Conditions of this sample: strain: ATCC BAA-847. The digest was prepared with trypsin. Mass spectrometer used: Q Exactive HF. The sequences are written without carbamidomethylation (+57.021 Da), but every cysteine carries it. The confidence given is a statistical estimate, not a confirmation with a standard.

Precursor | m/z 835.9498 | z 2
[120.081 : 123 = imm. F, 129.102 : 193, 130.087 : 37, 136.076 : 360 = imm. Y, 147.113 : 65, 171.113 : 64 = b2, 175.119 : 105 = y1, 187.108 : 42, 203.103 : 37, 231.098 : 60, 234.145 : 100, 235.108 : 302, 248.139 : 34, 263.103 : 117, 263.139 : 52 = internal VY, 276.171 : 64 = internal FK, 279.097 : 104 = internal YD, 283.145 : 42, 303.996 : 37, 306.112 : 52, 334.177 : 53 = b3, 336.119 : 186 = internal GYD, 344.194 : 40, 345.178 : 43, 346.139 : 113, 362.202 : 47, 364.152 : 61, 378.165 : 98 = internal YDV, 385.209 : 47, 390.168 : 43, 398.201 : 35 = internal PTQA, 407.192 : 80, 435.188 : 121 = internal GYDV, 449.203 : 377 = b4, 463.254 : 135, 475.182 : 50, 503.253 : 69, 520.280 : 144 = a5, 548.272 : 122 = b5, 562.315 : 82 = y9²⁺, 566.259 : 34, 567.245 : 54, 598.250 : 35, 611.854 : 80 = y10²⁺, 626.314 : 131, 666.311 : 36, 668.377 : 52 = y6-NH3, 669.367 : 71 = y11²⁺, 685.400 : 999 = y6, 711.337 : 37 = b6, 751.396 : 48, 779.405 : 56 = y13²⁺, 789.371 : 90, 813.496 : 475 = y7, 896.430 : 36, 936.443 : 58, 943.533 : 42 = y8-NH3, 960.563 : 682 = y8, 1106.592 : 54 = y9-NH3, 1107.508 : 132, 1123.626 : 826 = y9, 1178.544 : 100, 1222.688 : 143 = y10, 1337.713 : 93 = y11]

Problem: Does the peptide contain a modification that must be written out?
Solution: No.

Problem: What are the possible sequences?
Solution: LGYDVYFKPTQAIR - 99%

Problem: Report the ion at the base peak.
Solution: m/z 685.400 = y6; the last 6 residues (PTQAIR), charge 1+.

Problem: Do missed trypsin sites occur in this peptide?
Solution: Count: 0.

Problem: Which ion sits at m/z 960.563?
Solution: m/z 960.563 is labelled y8, which refers to the last 8 residues (FKPTQAIR), charge 1+.

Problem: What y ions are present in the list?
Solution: y1, y6, y7, y8, y9, y10, y11 and y13.